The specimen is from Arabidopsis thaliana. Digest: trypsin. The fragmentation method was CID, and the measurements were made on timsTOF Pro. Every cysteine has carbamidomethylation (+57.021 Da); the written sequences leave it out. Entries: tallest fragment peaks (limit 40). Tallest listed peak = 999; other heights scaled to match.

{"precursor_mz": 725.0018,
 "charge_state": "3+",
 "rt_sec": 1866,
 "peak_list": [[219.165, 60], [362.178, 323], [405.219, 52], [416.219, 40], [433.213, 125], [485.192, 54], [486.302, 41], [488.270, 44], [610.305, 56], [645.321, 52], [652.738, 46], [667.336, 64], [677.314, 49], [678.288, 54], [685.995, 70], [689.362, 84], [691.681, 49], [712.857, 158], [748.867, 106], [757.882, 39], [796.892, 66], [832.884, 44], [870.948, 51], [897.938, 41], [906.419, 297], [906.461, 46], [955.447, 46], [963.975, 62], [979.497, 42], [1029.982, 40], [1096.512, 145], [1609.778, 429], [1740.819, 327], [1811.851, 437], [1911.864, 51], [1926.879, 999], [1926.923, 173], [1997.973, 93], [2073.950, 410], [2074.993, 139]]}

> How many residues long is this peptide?
Peptide length = 19 residues.

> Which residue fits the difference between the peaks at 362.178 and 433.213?
Gap of 71.035 observed, consistent with residue mass 71.037 for alanine (A).

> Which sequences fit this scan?
  VFDAMNASQIHEYGNPHSR 99%

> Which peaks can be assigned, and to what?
{"y17": 1926.879, "y16": 1811.851, "y14": 1609.778, "y18": 2073.950, "y15": 1740.819, "b3": 362.178, "y16^2": 906.419, "y12^2": 712.857, "y9": 1096.512, "b4": 433.213, "y6": 667.336, "y5": 610.305, "b6": 678.288, "a4": 405.219, "b17": 1911.864, "y17-NH3^2": 955.447}

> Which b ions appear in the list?
b3, b4, b6 and b17.